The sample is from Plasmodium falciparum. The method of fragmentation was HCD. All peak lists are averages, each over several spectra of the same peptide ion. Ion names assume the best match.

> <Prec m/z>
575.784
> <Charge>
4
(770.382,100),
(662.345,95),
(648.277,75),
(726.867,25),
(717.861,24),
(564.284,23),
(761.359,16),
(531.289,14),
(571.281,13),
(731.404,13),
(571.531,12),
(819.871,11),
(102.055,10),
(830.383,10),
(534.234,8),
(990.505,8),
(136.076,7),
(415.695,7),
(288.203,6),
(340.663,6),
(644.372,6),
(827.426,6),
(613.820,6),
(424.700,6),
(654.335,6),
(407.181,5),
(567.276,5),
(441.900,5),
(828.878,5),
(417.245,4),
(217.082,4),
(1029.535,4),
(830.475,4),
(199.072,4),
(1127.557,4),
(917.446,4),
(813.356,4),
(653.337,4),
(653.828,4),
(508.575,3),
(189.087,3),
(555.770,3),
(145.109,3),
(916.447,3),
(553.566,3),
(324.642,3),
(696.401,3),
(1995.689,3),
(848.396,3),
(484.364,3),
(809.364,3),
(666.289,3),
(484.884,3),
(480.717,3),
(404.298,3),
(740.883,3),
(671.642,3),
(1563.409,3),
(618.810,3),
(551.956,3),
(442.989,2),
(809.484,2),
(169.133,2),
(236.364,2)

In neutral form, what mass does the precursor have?
2299.107 Da, obtained as 4 × (m/z − 1.00728).

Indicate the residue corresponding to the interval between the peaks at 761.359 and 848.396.
That is a gap of 87.037, so it matches serine (S) (residue mass 87.032).

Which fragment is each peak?
288.203: y(2) | 417.245: y(3) | 531.289: y(4) | 644.372: y(5) | 731.404: y(6) | 830.475: y(7) | 990.505: y(8) | 1127.557: y(9) | 564.284: y(9)++ | 613.820: y(10)++ | 662.345: y(11)++ | 441.900: y(11)+++ | 726.867: y(12)++ | 770.382: y(13)++ | 534.234: b(3) | 648.277: b(4) | 761.359: b(5) | 848.396: b(6) | 828.878: b(13)++ | 555.770: y(9)-NH3++ | 653.337: y(11)-H2O++ | 653.828: y(11)-NH3++ | 717.861: y(12)-H2O++ | 830.383: b(6)-H2O | 819.871: b(13)-H2O++ | 571.281: prec-H2O++++ | 571.531: prec-NH3++++ | 189.087: internal-SE-CO | 199.072: internal-SE-H2O | 217.082: internal-SE | 102.055: imm E | 145.109: tag ion | 654.335: y(11)-NH3++ iso1

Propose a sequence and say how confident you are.
[iTRAQ4plex]-MEENLSEPVHC[Carbamidomethyl]VSLNEIR (firm, 99%)

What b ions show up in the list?
b3, b4, b5, b6 and b13.

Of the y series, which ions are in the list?
y2, y3, y4, y5, y6, y7, y8, y9, y10, y11, y12 and y13.